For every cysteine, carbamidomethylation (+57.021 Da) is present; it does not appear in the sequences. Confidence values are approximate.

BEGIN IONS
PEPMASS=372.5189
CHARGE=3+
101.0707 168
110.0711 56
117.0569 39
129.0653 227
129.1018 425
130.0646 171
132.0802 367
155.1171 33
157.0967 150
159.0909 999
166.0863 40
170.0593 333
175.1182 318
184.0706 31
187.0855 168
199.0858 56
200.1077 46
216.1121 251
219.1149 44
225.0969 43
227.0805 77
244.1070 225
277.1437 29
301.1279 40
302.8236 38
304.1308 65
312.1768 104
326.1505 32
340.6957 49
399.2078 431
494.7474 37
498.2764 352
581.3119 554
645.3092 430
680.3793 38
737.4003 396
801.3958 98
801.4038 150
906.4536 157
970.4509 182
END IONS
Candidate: AGWGVM(ox)VSHR
Match confidence: firm, 99%
Modifications: oxidation on M6 | Formula: C48H74N16O13S | Intensity explained: 76% | Bond coverage: 7 of 9 | Neutral mass: 1114.535 Da | Order taken from the database: A1-G2, G4-V5
Annotation: 101.0707 a(2) | 110.0711 immonium H | 129.0653 b(2) | 129.1018 internal GV-28 | 157.0967 internal GV | 159.0909 immonium W | 175.1182 y(1) | 200.1077 y(3)(2+) | 216.1121 internal GW-28 | 225.0969 internal SH | 244.1070 internal GW | 301.1279 internal GWG | 304.1308 internal GVM(ox) | 312.1768 y(2) | 399.2078 y(3) | 498.2764 y(4) | 581.3119 y(5)-64 | 645.3092 y(5) | 680.3793 y(6)-64 | 737.4003 y(7)-64 | 801.4038 y(7) | 970.4509 y(8)-17

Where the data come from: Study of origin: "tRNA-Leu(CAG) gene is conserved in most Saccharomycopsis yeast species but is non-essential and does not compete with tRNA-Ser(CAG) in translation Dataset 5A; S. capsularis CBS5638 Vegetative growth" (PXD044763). The sample comes from Saccharomycopsis capsularis. The sample: strain: CBS5638; material: cells; time: 3 days (vegetative growth); medium: YPD agar. The digesting enzyme was trypsin. Instrument | Q Exactive. Fragments with a clear isotope pattern were recalculated as singly charged ions.